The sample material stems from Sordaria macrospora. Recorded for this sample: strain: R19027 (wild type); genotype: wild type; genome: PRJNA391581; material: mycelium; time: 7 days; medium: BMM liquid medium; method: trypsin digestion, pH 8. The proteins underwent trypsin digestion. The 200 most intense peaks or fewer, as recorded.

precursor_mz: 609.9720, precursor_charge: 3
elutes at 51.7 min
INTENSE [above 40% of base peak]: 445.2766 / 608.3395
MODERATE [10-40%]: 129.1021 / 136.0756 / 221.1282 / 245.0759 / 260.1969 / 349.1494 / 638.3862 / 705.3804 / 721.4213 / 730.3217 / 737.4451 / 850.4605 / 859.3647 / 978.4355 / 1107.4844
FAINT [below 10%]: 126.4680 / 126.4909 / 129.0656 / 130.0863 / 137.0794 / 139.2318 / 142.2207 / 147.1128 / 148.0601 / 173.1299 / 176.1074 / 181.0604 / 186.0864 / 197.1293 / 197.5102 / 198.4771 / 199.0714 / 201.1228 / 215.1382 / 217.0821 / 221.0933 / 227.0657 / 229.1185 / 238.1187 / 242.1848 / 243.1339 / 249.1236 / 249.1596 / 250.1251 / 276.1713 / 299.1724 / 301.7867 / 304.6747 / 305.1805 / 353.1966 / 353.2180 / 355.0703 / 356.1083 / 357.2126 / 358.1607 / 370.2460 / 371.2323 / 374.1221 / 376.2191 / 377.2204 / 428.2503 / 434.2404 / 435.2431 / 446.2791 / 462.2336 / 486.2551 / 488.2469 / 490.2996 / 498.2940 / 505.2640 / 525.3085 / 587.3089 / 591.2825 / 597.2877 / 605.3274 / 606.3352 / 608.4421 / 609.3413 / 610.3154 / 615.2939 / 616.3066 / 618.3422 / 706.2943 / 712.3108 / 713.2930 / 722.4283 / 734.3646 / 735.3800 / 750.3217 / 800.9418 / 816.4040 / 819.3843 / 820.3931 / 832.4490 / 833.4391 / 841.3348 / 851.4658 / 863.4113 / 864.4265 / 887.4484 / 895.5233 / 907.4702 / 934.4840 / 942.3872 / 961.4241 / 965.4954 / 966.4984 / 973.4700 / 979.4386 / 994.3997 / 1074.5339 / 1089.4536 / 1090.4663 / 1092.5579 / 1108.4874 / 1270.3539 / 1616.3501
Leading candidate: TFKIDEEDELYGQIK
How sure: very high, 99%
Modified residues: none
Formula: C82H126N18O29
Calculated mass: 1826.8938 Da
Backbone bonds with an ion: 11 of 14
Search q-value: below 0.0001
Source protein: Actin patches distal protein 1 (SMACR_07914, A0A8S8ZQ13)
Residues: 91-105
Protein's organism: Sordaria macrospora
Observed mass: 1826.894 Da
Explained peaks: y1-H2O 129.1021 | y1-NH3 130.0863 | imm(Y) 136.0756 | imm(Y) 13C 137.0794 | y1 147.1128 | GQ internal 186.0864 | ID-CO internal 201.1228 | EL-CO internal 215.1382 | DE-CO internal 217.0821 | YG internal 221.0933 | a2 221.1282 | DE-H2O internal 227.0657 | ID internal 229.1185 | y2-H2O 242.1848 | EL internal 243.1339 | DE internal 245.0759 | b2 249.1236 | b2 13C 250.1251 | y2 260.1969 | FK internal 276.1713 | GQI internal 299.1724 | y5^2 304.6747 | YGQ internal 349.1494 | DEE-H2O internal 356.1083 | KID internal 357.2126 | IDE internal 358.1607 | y3-H2O 370.2460 | y3-NH3 371.2323 | DEE internal 374.1221 | y4-NH3 428.2503 | y4 445.2766 | y4 13C 446.2791 | LYGQ internal 462.2336 | KIDE internal 486.2551 | b4 490.2996 | b5-H2O 587.3089 | b5 605.3274 | b5 13C 606.3352 | y5 608.3395 | y5 13C 609.3413 | b12-NH3^2 712.3108 | y6 721.4213 | y6 13C 722.4283 | b6 734.3646 | y7-H2O 832.4490 | y7-NH3 833.4391 | y7 850.4605 | y7 13C 851.4658 | b7 863.4113 | b8-NH3 961.4241 | y8 965.4954 | y8 13C 966.4984 | b8 978.4355 | b8 13C 979.4386 | b9-NH3 1090.4663 | b9 1107.4844 | b9 13C 1108.4874
Further peaks fit a co-eluting peptide: KGELPIVSATQSLEASAK, charge 3, m/z 610.34; its peaks: y3 305.1805 | y4 376.2191 | y5 505.2640 | y6 618.3422 | b6 638.3862 | y7 705.3804 | b9 895.5233 | y9 934.4840 | y11 1092.5579